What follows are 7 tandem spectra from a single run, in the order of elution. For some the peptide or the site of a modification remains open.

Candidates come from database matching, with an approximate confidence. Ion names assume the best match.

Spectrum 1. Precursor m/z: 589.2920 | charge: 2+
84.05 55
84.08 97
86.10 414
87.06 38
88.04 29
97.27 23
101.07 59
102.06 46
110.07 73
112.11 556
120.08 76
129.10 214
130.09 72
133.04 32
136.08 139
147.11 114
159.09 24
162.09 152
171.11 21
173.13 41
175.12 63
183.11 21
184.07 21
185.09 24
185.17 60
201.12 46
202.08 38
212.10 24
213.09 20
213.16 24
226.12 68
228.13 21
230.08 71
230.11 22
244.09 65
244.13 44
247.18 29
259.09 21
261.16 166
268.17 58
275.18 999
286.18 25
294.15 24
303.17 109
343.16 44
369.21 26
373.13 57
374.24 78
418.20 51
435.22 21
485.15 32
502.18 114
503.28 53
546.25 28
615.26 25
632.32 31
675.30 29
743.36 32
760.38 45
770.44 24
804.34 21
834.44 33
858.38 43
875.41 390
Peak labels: 275.18 is a2 | 86.10 is imm(L/I) | 875.41 is y7 | 129.10 is y1-H2O | 261.16 is y2 | 162.09 is a1 | 136.08 is imm(Y) | 502.18 is DQEE internal | 147.11 is y1 | 303.17 is b2 | 84.08 is imm(K-NH3) | 374.24 is y3 | 130.09 is y1-NH3 | 244.09 is DQ internal | 101.07 is imm(Q) | 373.13 is DQE internal | 84.05 is imm(E-H2O) | 503.28 is y4 | 418.20 is b3 | 102.06 is imm(E) | 760.38 is y6 | 244.13 is y2-NH3 | 858.38 is y7-NH3 | 87.06 is imm(N) | 743.36 is y6-NH3 | 632.32 is y5 | 675.30 is b5 | 88.04 is imm(D) | 546.25 is b4 | 804.34 is b6 | 228.13 is LN internal | 259.09 is EE internal
Candidate peptides:
* (+26)-YIDQEELNK (prob. 0.85)
* something unlisted (prob. 0.15)

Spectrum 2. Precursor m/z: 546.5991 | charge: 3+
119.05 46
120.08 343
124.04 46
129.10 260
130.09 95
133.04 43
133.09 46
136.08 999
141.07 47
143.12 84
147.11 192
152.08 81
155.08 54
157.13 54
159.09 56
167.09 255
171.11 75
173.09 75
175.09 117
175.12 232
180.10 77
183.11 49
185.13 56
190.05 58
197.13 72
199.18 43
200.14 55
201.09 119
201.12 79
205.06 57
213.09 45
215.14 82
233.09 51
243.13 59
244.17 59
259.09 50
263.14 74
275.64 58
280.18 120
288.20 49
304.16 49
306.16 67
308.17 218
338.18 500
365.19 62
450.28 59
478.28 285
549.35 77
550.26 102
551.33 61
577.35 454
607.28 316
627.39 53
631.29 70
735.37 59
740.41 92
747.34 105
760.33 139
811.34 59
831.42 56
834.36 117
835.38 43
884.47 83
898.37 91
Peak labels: 136.08 is imm(Y) | 338.18 is y2 | 577.35 is b5 | 607.28 is y5 | 478.28 is b4 | 167.09 is a1 | 175.12 is y1 | 308.17 is b2 | 280.18 is a2 | 747.34 is y7-CH4SO | 550.26 is y4 | 740.41 is b6 | 898.37 is y8 | 143.12 is IG-CO internal | 884.47 is b8 | 549.35 is a5 | 171.11 is IG internal | 263.14 is VY internal | 365.19 is b3 | 811.34 is y7 | 450.28 is a4 | 275.64 is y4²⁺ | 205.06 is GM(ox) internal | 155.08 is GP internal | 213.09 is PD internal
Candidate peptides:
* H(cam)IGLVYSGM(ox)GPDYR (prob. 0.55)
* (cam)-HIGLVYSGM(ox)GPDYR (prob. 0.15)
* something unlisted (prob. 0.30)

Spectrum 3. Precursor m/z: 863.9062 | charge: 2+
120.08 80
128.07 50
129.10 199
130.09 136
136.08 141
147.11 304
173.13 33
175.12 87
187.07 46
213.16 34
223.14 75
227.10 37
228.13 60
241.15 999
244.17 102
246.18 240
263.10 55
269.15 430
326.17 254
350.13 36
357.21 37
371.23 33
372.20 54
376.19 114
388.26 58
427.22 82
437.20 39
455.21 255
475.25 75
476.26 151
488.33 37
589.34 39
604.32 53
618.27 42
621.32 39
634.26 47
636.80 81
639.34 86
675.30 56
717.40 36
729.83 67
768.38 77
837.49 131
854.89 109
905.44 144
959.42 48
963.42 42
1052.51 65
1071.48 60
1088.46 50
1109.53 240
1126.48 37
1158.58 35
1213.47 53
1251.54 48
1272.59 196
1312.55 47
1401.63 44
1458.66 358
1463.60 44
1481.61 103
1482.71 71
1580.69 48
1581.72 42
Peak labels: 241.15 is a2 | 269.15 is b2 | 1458.66 is y12 | 147.11 is y1 | 455.21 is b4 | 326.17 is b3 | 246.18 is y2 | 1109.53 is y9 | 129.10 is y1-H2O | 1272.59 is y10 | 905.44 is y7 | 136.08 is imm(Y) | 130.09 is y1-NH3 | 854.89 is prec-H2O²⁺ | 1481.61 is b12 | 639.34 is y5 | 427.22 is a4 | 636.80 is y10²⁺ | 120.08 is imm(F) | 768.38 is y6 | 729.83 is y12²⁺ | 1052.51 is y8 | 675.30 is b6 | 128.07 is a1 | 1088.46 is b9 | 959.42 is b8 | 1580.69 is b13 | 1251.54 is b10 | 187.07 is GE internal | 1401.63 is y11 | 1463.60 is b12-H2O | 621.32 is y5-H2O | 437.20 is b4-H2O | 357.21 is y3-H2O | 350.13 is GEY internal
Candidate peptides:
* (+26)-ELGEYGFHEYTEVK (prob. 0.90)

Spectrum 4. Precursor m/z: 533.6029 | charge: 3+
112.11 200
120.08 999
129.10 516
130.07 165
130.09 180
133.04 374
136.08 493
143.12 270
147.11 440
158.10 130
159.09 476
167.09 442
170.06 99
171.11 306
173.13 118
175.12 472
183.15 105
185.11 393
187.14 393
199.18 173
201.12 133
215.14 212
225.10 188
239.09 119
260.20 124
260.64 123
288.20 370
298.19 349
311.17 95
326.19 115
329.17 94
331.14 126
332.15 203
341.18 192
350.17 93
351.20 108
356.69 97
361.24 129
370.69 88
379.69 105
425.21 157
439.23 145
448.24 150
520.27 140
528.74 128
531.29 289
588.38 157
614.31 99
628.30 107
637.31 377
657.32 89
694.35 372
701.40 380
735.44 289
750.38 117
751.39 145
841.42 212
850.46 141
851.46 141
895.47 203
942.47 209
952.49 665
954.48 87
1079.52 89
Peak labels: 120.08 is imm(F) | 136.08 is imm(Y) | 159.09 is imm(W) | 175.12 is y1 | 694.35 is y5 | 288.20 is y2 | 171.11 is b1 | 531.29 is y4 | 143.12 is a1 | 841.42 is y6 | 942.47 is y7 | 1079.52 is y8 | 657.32 is b4
Candidate peptides:
* (cam)-IWYHTFYNELR (prob. 0.85)
* something unlisted (prob. 0.15)

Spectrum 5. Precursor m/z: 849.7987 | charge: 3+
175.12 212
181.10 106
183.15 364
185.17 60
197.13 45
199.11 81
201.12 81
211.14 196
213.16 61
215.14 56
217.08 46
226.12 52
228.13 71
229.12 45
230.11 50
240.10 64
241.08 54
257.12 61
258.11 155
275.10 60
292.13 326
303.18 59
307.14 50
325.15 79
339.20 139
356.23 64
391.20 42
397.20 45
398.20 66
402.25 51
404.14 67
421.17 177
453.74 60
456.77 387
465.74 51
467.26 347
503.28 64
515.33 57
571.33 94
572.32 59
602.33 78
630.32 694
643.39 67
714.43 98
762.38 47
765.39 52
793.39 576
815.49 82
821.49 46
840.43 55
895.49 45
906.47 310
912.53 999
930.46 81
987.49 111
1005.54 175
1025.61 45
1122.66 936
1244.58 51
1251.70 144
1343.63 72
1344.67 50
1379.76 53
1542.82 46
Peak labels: 912.53 is y8 | 1122.66 is y10 | 630.32 is b5 | 793.39 is b6 | 456.77 is y8²⁺ | 183.15 is a2 | 467.26 is b4 | 292.13 is QY internal | 906.47 is b7 | 175.12 is y1 | 211.14 is b2 | 421.17 is YQE internal | 1005.54 is b8 | 258.11 is QE internal | 1251.70 is y11 | 339.20 is b3 | 181.10 is PT-H2O internal | 199.11 is PT internal | 602.33 is a5 | 228.13 is VQ internal | 643.39 is y5 | 398.20 is PTAQ internal | 240.10 is QE-H2O internal | 213.16 is LV internal | 257.12 is QQ internal | 185.17 is LV-CO internal | 303.18 is y2 | 515.33 is y4 | 1379.76 is y12 | 765.39 is a6 | 402.25 is y3 | 230.11 is QE-CO internal | 1542.82 is y13 | 1025.61 is y9 | 895.49 is y8-NH3 | 391.20 is VYQ internal
Candidate peptides:
* (+26)-LAQQYYLVYQEPIPTAQLVQR (prob. 0.90)

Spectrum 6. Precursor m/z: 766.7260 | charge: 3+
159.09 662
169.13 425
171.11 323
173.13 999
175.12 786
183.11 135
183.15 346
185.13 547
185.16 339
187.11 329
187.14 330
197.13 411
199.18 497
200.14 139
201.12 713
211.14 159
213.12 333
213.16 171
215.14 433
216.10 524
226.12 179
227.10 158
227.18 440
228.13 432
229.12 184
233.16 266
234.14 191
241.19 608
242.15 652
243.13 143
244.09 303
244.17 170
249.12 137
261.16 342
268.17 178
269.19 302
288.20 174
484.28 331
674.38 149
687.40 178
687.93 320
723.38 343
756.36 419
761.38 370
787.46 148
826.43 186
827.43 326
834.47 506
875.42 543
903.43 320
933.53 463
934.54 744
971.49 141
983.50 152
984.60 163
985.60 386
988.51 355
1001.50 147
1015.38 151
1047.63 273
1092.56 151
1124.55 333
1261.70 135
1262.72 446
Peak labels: no assignments
Candidate peptides: not identified

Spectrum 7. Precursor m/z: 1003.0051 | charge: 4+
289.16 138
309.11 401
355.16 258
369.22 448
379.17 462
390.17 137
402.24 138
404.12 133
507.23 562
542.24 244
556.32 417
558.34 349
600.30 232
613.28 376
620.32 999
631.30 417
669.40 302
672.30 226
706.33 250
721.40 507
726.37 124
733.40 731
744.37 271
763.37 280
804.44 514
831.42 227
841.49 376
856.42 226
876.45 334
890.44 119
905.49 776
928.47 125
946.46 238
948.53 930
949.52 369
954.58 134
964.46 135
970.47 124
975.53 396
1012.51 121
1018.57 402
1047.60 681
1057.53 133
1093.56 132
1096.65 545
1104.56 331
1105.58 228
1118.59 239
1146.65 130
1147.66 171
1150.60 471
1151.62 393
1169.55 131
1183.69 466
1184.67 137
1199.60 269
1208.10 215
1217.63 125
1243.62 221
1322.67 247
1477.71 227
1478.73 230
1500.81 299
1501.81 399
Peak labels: 620.32 is y5 | 905.49 is y8 | 733.40 is y6 | 507.23 is y4 | 804.44 is y7 | 1150.60 is y20²⁺ | 379.17 is y3 | 556.32 is y5-CH4SO | 631.30 is b6 | 1018.57 is y9 | 613.28 is b6-H2O | 841.49 is y8-CH4SO | 669.40 is y6-CH4SO | 744.37 is b7 | 1199.60 is y21-NH3²⁺ | 355.16 is PEQ internal | 542.24 is b5-H2O | 1118.59 is y20-CH4SO²⁺ | 946.46 is b9-H2O | 1208.10 is y21²⁺ | 964.46 is b9 | 404.12 is C(cam)QD internal | 1093.56 is y19-NH3²⁺ | 726.37 is b7-H2O
Candidate peptides:
* ESTLEAIGYIC(cam)QDIDPEQLQDKSNEILTAIIQGM(ox)R with an M+1 precursor (prob. 0.85)
* something unlisted (prob. 0.15)

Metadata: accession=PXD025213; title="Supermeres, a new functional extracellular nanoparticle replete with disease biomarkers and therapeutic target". The sample comes from Homo sapiens. Protease used: trypsin. Note that the data were acquired on Q Exactive Plus with HCD fragmentation.